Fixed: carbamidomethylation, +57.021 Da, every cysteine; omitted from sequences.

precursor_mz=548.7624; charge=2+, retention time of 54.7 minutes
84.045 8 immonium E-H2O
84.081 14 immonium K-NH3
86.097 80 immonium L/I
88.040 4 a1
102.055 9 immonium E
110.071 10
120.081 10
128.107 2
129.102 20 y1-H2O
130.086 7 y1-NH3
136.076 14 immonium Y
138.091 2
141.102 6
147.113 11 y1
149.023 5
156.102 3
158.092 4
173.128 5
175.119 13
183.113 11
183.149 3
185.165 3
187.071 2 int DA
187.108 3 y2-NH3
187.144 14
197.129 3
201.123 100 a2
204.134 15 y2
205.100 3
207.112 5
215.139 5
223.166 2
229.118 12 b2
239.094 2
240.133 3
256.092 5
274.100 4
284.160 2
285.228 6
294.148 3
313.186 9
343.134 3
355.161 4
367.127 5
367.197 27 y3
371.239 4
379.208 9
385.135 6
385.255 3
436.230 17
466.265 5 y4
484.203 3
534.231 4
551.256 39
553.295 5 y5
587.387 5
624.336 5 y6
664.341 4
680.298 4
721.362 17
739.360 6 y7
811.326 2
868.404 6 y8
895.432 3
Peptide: DLEDASVYGK
Chance of being right: 99%
Chemical formula: C47H73N11O19; Theoretical neutral mass: 1095.5084 Da; Mass error: +1.7 ppm; Matched intensity: 56%; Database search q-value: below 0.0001; Order not shown by the fragments: D1-L2

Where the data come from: The specimen is from Schistosoma mansoni. Enzymatic digestion was performed using trypsin.